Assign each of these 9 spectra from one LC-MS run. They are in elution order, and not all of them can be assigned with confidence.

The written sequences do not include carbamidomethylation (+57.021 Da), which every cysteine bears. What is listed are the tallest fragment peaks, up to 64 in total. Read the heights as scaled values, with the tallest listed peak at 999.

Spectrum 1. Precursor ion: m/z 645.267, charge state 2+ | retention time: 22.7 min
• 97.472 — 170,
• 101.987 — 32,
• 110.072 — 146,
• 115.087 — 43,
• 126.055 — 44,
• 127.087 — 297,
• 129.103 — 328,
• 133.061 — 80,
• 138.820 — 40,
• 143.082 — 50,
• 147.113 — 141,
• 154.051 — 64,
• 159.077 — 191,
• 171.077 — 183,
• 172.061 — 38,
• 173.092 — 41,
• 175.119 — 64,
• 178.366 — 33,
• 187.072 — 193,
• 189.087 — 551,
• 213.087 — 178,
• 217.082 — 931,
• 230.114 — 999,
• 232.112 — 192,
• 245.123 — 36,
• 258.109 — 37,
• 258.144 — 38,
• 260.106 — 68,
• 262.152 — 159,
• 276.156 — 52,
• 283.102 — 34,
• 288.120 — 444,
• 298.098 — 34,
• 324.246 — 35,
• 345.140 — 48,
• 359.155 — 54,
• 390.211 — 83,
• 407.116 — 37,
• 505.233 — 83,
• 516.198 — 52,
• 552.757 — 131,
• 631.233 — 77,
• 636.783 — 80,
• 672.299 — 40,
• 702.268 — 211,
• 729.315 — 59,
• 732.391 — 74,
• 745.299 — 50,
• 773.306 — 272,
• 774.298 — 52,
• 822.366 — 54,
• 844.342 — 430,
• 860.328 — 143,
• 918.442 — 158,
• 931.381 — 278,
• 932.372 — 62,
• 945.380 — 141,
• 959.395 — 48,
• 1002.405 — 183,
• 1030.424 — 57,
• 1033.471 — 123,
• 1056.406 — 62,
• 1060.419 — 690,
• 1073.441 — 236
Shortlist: unknown

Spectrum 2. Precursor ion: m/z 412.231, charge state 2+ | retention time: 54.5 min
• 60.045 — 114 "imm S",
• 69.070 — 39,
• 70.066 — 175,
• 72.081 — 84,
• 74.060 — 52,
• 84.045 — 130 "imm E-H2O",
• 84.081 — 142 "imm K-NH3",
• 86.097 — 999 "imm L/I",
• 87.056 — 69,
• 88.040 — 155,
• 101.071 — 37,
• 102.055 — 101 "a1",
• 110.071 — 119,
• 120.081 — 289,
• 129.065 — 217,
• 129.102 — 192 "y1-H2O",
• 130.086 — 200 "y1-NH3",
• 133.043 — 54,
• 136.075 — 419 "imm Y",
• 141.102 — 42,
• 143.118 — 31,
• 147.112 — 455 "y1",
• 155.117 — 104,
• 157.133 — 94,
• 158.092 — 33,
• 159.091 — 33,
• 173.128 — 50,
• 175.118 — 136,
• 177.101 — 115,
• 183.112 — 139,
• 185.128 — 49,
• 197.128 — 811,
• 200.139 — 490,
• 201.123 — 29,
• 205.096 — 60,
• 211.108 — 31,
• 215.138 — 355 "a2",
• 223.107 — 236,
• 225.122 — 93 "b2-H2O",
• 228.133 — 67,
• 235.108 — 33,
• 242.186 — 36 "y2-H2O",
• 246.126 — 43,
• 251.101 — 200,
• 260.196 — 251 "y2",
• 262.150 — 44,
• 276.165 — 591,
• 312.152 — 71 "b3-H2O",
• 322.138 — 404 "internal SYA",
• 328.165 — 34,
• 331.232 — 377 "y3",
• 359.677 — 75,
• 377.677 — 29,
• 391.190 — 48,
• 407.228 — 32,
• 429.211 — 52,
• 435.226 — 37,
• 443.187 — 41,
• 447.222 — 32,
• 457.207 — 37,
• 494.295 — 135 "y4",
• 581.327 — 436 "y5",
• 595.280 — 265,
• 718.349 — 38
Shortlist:
  EISYAIK (prob. 95%)
Theoretical neutral mass: 822.4487 Da
Matched intensity: 47%
Stretches of unproven order: E1-I2

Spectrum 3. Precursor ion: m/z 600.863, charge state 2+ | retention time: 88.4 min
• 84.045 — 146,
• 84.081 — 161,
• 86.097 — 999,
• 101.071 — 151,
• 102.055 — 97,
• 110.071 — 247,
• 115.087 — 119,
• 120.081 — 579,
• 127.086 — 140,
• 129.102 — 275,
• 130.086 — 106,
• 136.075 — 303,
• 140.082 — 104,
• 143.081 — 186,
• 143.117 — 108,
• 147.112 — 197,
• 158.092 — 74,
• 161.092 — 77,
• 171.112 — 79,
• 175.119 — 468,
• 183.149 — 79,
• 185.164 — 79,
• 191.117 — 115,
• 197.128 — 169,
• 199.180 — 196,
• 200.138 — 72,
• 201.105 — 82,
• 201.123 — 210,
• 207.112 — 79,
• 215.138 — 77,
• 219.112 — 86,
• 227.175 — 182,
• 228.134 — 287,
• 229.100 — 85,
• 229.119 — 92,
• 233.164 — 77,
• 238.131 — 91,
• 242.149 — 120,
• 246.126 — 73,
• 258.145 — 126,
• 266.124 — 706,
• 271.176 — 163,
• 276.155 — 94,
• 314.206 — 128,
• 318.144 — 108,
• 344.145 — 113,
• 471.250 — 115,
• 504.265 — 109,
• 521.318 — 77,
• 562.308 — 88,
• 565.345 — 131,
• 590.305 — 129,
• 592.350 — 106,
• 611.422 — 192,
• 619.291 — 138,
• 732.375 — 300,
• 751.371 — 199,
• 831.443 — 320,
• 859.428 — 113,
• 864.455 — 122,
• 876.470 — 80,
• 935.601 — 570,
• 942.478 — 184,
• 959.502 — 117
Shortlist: unknown
Several fragments fit a peptide of similar m/z: AAVQVLDDIEK/2 at m/z 600.83, with 143.081 = b2 | 147.112 = y1 | 242.149 = b3 | 276.155 = y2 | 504.265 = y4 | 619.291 = y5 | 732.375 = y6 | 831.443 = y7 | 959.502 = y8

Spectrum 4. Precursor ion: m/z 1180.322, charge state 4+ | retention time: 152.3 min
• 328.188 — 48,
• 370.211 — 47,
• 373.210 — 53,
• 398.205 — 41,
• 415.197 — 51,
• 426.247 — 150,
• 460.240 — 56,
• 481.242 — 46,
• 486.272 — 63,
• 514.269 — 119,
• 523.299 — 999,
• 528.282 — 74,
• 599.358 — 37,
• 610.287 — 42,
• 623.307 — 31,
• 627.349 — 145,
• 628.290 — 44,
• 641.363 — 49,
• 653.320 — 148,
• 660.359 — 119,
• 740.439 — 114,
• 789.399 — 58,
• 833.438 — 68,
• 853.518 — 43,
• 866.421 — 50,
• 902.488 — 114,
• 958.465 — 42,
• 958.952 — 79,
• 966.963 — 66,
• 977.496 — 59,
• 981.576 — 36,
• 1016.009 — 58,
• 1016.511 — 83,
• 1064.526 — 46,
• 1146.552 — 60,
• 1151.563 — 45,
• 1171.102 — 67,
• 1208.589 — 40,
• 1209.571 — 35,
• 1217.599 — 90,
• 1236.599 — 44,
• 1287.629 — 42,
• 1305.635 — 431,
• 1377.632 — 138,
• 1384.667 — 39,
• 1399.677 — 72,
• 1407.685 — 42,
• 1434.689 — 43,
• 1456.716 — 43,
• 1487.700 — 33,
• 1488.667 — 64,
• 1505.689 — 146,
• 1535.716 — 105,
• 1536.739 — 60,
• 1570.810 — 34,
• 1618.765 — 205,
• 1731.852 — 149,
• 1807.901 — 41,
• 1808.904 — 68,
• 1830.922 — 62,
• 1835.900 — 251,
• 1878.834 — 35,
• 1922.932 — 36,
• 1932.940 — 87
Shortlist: none found

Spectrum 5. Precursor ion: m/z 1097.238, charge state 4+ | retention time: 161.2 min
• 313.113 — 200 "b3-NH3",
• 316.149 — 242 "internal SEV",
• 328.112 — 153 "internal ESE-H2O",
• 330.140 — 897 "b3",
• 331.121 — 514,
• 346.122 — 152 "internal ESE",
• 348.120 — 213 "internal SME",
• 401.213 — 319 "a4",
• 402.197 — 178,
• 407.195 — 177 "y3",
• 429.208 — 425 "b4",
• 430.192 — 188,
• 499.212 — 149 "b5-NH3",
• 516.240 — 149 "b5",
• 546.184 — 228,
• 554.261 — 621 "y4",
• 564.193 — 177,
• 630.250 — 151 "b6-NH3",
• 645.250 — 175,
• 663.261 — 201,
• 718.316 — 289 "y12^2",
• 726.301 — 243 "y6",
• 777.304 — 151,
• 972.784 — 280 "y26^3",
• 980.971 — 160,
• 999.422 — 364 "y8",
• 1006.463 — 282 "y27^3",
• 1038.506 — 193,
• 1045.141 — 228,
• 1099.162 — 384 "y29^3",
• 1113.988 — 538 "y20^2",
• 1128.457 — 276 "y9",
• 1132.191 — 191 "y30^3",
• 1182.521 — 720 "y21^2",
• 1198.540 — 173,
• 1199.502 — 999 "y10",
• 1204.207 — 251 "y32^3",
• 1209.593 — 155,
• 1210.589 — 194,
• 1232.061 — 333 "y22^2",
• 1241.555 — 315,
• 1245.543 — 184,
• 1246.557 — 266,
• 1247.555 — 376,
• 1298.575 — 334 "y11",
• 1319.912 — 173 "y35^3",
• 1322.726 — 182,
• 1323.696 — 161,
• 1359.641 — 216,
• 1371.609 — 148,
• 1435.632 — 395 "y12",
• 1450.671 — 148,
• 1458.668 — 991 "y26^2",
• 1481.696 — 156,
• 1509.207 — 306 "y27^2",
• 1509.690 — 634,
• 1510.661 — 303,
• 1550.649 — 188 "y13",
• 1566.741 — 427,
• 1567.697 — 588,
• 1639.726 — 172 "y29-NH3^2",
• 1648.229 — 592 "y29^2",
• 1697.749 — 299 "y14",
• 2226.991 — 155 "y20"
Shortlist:
  SQNVSMESEVYDTPENIVHGSGSQLFDHVAECLGDFMEK (prob. 99%)
Theoretical neutral mass: 4384.9199 Da
Matched intensity: 64%
Protein: Hexokinase-1 (Hk1, P17710)
Stretches of unproven order: S1-N3, M6-E7, S8-E9, Y11-D12, P14-I17, G20-L25, C32-L33, G34-D35, M37-K39

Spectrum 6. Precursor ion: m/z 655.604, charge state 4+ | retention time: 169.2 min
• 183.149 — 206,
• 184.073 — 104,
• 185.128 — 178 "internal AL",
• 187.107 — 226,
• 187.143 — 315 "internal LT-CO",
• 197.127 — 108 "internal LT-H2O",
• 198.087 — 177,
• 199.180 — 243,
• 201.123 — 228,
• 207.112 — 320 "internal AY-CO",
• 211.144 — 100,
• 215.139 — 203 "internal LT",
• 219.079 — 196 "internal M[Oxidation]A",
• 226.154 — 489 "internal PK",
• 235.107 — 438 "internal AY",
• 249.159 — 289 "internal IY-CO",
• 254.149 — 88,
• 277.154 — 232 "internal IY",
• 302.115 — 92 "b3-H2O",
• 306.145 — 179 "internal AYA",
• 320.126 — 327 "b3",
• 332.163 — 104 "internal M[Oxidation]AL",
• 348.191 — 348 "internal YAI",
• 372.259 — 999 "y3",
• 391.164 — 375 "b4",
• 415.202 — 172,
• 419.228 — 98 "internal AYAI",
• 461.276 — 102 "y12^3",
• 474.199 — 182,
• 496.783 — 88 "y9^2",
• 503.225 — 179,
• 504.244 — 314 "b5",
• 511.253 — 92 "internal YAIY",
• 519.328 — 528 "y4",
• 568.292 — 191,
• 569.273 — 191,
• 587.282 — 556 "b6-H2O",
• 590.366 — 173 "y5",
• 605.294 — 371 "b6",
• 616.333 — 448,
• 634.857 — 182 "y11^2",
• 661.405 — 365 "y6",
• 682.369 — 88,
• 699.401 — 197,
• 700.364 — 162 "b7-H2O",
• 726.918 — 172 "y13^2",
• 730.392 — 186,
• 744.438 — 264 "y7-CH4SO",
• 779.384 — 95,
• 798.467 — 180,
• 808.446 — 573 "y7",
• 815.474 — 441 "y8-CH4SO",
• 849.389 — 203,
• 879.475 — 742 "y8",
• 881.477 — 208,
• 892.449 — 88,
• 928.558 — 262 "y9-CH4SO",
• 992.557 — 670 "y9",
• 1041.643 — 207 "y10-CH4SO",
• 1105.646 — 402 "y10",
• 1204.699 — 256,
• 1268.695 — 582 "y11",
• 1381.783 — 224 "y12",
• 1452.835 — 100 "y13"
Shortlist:
  ATM[Oxidation]ALTLGGTAYAIYLLAM[Oxidation]AAFPKK (prob. 99%)
Theoretical neutral mass: 2618.3852 Da
Matched intensity: 75%
Protein: Cytochrome c oxidase subunit 7A2, mitochondrial (Cox7a2, P48771)
Stretches of unproven order: A1-M3, L7-Y12, P23-K25

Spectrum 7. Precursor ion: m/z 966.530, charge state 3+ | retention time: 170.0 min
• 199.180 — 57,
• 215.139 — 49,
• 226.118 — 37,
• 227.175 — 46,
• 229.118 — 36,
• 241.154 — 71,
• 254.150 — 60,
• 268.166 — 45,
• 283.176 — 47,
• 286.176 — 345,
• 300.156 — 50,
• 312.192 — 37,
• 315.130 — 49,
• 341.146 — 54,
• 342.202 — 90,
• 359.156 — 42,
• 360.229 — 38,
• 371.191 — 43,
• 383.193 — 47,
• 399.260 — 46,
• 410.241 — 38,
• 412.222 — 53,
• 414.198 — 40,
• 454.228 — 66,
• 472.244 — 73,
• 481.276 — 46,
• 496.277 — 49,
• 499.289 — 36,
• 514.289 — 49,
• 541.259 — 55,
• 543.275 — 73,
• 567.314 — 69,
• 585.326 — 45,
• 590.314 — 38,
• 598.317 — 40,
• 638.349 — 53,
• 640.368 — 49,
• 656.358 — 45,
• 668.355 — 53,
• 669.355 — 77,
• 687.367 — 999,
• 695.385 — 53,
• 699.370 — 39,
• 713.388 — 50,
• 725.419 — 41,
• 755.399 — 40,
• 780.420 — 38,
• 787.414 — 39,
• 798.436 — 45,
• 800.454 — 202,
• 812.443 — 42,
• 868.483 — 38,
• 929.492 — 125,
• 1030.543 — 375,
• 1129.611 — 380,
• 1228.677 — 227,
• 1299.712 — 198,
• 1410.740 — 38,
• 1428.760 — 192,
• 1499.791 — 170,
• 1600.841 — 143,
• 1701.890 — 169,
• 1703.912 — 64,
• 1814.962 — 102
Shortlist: unknown

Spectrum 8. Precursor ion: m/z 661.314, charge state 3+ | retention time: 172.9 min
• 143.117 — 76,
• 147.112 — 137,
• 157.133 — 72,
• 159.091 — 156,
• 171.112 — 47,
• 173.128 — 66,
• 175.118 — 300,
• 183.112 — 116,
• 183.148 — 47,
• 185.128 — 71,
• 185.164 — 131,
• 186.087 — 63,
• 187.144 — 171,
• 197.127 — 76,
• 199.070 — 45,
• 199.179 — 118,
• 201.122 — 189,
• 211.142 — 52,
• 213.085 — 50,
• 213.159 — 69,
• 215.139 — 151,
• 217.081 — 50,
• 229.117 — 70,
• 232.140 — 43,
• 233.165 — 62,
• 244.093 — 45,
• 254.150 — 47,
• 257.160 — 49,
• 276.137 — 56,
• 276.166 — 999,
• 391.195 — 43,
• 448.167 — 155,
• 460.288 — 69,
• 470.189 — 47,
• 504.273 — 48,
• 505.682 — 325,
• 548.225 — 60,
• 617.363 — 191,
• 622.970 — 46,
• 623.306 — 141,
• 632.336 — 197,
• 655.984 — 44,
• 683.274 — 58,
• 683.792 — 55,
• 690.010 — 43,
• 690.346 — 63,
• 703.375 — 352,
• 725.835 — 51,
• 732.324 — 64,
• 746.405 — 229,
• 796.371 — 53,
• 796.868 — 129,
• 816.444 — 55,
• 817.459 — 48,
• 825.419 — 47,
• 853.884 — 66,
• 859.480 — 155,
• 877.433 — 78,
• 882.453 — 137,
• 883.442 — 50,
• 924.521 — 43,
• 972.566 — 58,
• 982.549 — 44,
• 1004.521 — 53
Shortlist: no reliable match

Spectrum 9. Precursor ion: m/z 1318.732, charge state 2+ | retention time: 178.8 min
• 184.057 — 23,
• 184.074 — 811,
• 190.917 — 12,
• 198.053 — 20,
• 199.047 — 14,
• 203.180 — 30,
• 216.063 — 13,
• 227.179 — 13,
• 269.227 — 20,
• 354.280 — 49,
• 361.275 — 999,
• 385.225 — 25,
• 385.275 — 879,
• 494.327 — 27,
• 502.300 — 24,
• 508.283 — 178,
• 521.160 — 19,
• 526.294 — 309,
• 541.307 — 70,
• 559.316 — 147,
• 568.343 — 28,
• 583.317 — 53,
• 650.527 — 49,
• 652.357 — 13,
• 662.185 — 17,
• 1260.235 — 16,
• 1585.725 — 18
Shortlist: unidentified

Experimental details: Origin (species): Mus musculus. Sample details: genotype: wild type. The proteins had been digested by trypsin. The mass spectrometer used was Q Exactive Plus, with HCD as the fragmentation method.